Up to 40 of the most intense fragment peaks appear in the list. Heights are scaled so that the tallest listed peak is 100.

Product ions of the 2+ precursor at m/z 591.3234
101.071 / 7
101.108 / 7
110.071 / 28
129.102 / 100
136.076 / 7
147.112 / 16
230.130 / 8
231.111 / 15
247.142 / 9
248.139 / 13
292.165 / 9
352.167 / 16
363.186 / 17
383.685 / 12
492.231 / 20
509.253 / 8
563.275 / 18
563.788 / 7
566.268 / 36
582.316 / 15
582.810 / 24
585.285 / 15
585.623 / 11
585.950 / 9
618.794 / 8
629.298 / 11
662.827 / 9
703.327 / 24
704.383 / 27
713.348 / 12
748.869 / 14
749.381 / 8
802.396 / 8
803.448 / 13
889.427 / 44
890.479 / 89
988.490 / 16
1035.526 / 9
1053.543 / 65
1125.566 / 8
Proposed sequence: KYSVLVESEK
Confidence in the match: confident
Mods: none
Elemental formula: C53H88N12O18
Theoretical neutral mass: 1180.6340 Da
Explained intensity: 53%
Residues the ladder does not order: L5-V6, S8-E9
Interpreted peaks:
* 101.11 = a1
* 129.10 = y1-18
* 136.08 = Y immonium
* 147.11 = y1
* 292.17 = b2
* 363.19 = y3
* 492.23 = y4
* 582.32 = precursor-18^2+
* 582.81 = precursor-17^2+
* 704.38 = y6
* 803.45 = y7
* 890.48 = y8
* 1035.53 = b9
* 1053.54 = y9
Further peaks fit a co-eluting peptide: QFATAQHVSVHGYNGR (3+, m/z 591.29): y5 566.27, y6 703.33, y7 802.40, y8 889.43, y9 988.49

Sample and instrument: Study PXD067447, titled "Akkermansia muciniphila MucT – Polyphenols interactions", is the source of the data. The sample derives from Akkermansia muciniphila ATCC BAA-835. Sample conditions: strain: MucT (ATCC BAA-835); material: cells; medium: basal medium; treatment: vehicle control; time: 21 h. Protease for the digest: trypsin. Tandem mass spectra were obtained on Orbitrap Exploris 480 by means of HCD fragmentation.